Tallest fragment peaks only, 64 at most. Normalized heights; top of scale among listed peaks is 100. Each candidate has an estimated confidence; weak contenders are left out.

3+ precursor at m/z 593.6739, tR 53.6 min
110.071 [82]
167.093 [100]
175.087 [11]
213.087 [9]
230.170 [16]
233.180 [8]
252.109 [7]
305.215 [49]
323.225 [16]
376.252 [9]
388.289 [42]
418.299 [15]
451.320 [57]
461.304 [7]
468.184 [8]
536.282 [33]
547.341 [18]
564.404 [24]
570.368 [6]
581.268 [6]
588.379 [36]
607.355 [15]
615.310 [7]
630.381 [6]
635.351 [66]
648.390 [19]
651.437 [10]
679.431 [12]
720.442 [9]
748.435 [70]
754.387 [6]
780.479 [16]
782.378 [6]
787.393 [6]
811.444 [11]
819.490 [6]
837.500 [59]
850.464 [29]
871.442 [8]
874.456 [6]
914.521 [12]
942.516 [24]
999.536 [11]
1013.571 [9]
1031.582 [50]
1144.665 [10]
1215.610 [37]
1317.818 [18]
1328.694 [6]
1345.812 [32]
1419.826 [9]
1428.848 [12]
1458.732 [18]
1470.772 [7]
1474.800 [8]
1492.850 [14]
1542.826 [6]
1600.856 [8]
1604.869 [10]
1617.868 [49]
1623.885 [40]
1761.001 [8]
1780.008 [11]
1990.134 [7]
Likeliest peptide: (tmtpro)-AC(cam)VIH(cam)GTDLK(tmtpro) (fairly confident, 90%)
Modified residues: a TMTpro tag on the N-terminus, carbamidomethylation on C2, carbamidomethylation on H5 and a TMTpro tag on K10; Formula: C65[13C]14H133N17[15N]4O22S; Theoretical neutral mass: 1778.0006 Da; Precursor error: -0.4 ppm; Backbone bonds with an ion: 9 of 9; Source protein: Sodium/potassium-transporting ATPase subunit alpha-3 (Atp1a3, P06687); Residues: 652-661; Organism: Rattus norvegicus; Order not shown by the fragments: none
Peak annotations: {"110.071": "immonium H", "748.435": "b4", "635.351": "b3", "837.500": "y5", "451.320": "y1", "1031.582": "y6", "305.215": "tag ion", "1215.610": "b8", "536.282": "b2", "564.404": "y2", "942.516": "b5", "780.479": "y4", "607.355": "a3", "679.431": "y3", "914.521": "a5", "999.536": "b6", "1144.665": "y7", "376.252": "b1", "1013.571": "y6-H2O", "720.442": "a4", "468.184": "H(cam)GTD internal", "252.109": "H(cam)G internal", "1328.694": "b9", "819.490": "y5-H2O"}

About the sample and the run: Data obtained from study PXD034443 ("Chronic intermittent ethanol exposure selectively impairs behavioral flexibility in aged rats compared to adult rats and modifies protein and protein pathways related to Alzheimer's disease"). The origin of the sample is Rattus norvegicus. Enzyme used for proteolysis: trypsin. Recorded on Q Exactive HF.